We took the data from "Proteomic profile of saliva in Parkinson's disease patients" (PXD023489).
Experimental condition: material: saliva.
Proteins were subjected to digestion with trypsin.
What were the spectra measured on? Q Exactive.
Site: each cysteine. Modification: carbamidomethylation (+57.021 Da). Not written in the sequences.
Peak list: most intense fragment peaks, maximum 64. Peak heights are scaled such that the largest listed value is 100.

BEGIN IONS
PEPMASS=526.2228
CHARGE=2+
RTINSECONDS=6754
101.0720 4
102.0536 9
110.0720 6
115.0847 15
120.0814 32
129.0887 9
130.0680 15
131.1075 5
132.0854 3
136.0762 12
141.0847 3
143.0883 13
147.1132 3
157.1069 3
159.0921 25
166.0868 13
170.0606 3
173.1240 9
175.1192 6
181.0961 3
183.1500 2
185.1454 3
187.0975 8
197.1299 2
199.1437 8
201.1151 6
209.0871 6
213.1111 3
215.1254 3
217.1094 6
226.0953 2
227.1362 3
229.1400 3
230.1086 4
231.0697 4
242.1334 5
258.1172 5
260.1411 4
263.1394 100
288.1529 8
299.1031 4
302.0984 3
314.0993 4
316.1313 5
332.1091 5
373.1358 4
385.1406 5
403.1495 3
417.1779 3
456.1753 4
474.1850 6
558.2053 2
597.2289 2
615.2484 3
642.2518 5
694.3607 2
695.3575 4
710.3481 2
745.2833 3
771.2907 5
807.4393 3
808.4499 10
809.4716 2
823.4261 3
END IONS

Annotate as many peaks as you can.
mz,ion
166.0868,y1 +F
263.1394,y2 +P
373.1358,b4
474.1850,b5 +T
456.1753,b5-H2O
642.2518,b6-H2O
771.2907,b7-H2O
115.0847,a2
302.0984,int(ADD)
314.0993,int(DDT-H2O)
316.1313,int(WE)
332.1091,int(DDT)
417.1779,int(TWE)
102.0536,E immonium
120.0814,F immonium
159.0921,W immonium

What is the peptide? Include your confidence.
AADDTWEPF [98%]

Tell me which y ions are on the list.
y1 and y2.